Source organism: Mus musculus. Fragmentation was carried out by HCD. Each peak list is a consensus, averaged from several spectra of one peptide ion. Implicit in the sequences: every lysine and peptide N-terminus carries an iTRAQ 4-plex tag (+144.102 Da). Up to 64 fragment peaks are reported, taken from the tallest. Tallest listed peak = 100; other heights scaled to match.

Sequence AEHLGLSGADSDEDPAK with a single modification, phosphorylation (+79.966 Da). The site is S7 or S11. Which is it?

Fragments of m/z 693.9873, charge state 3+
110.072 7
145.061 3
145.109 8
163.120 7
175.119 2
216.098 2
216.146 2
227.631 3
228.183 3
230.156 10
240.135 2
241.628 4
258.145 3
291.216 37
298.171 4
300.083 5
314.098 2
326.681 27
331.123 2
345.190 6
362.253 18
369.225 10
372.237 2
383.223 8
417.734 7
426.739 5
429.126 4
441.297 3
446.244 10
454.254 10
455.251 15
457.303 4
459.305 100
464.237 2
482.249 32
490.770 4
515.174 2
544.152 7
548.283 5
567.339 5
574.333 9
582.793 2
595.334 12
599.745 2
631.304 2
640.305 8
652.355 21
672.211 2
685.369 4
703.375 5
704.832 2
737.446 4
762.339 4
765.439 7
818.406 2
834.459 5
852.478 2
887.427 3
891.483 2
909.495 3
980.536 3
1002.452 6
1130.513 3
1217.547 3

Position of the modification: S11. Written out: AEHLGLSGADS[Phospho]DEDPAK. b7++ at 426.739, b8++ at 455.251 and b10++ at 548.283 can be explained by S11 but not by S7.

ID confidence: 99%
What each peak is: y1 291.216, y2 362.253, y3 459.305, y3++ 230.156, y4 574.333, y5 703.375, y6 818.406, b1 216.146, b2 345.190, b3 482.249, b3++ 241.628, b4 595.334, b4++ 298.171, b5 652.355, b5++ 326.681, b6 765.439, b6++ 383.223, b7 852.478, b7++ 426.739, b8 909.495, b8++ 455.251, b9 980.536, b9++ 490.770, b10++ 548.283, y3-H2O 441.297, y5-H2O 685.369, y7-H3PO4 887.427, y8-H3PO4 1002.452, y10-H3PO4 1130.513, y11-H3PO4 1217.547, b3-H2O 464.237, b7-H2O 834.459, b7-H2O++ 417.734, b8-H2O 891.483, b8-H2O++ 446.244, b11-H3PO4++ 582.793, b12-H3PO4++ 640.305, b13-H3PO4++ 704.832, b14-H3PO4++ 762.339, a3 454.254, a4 567.339, a6 737.446, int(SG) 145.061, int(SGA) 216.098, int(GLS-H2O) 240.135, int(GLS) 258.145, int(SGAD) 331.123, H immonium 110.072, whole tag 145.109